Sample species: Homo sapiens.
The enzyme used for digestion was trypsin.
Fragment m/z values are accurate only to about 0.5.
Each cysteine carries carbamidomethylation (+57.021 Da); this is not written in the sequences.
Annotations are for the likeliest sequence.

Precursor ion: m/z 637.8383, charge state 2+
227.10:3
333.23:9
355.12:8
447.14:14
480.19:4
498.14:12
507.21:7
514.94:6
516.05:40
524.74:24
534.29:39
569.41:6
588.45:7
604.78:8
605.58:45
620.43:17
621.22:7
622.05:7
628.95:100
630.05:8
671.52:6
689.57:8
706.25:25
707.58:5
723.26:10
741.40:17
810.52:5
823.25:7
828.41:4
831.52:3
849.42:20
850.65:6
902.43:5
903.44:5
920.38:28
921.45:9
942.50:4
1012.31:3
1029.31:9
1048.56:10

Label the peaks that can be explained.
227.10 is b2+ | 333.23 is y3+ | 355.12 is b3+ | 447.14 is y4+ | 516.05 is y10-H2O++ or y5-H2O+ | 524.74 is y10++ | 534.29 is y5+ | 569.41 is b5+ | 605.58 is y6+ | 628.95 is precursor-H2O++ | 706.25 is y7+ | 723.26 is b7-H2O+ | 741.40 is b7+ | 810.52 is b8-H2O+ | 828.41 is b8+ | 831.52 is y8-H2O+ | 849.42 is y8+ | 902.43 is y9-H2O+ | 903.44 is y9-NH3+ | 920.38 is y9+ | 921.45 is y9+ isotope | 942.50 is b9+ | 1029.31 is b10+ | 1048.56 is y10+

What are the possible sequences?
LLQAE(me)TASNSAR
Probability: 90%
Next best: none

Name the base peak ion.
You are looking at precursor-H2O++ at m/z 628.95, which corresponds to the whole peptide after loss of water.

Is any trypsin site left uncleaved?
None.